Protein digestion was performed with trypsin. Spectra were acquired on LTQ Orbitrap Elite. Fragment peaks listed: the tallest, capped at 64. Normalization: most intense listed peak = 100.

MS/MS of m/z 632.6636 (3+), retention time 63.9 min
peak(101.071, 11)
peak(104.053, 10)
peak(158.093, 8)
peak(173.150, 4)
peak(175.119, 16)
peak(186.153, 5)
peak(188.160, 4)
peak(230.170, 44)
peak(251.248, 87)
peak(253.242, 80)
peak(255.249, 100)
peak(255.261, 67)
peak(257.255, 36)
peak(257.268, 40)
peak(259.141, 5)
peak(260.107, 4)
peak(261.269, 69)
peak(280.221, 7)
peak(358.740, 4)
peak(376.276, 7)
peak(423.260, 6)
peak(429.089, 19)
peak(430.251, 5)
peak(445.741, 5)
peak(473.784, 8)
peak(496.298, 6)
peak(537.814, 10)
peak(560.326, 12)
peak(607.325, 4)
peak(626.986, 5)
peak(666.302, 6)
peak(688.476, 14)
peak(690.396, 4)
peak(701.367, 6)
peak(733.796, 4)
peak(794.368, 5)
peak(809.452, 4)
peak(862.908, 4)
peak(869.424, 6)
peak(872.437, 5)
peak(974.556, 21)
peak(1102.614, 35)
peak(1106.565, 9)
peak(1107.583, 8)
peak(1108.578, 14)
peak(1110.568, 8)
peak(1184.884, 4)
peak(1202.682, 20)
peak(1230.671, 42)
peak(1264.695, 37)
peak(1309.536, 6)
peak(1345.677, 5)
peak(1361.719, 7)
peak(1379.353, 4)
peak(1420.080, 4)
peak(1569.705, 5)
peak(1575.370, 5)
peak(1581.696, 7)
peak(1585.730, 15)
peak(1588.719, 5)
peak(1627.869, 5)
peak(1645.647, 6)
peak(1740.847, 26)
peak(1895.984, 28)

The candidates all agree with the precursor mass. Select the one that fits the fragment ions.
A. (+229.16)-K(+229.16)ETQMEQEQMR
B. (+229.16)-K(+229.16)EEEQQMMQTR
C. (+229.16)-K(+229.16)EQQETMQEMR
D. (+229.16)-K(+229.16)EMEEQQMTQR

Select B ((+229.16)-K(+229.16)EEEQQMMQTR). b and y ions that find a matching peak: 3 for A, 9 for B, 4 for C and 4 for D.

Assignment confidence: 0.99
Peak identities: 230.170 tag ion, 1230.671 b6, 1102.614 b5, 974.556 b4, 1202.682 a6, 175.119 y1, 688.476 a2, 101.071 immonium Q, 104.053 immonium M, 158.093 y1-NH3, 1361.719 b7, 666.302 y5, 423.260 b3(2+), 794.368 y6, 626.986 precursor-NH3(3+), 259.141 y2-NH3, 607.325 b6-NH3(2+), 358.740 b2(2+)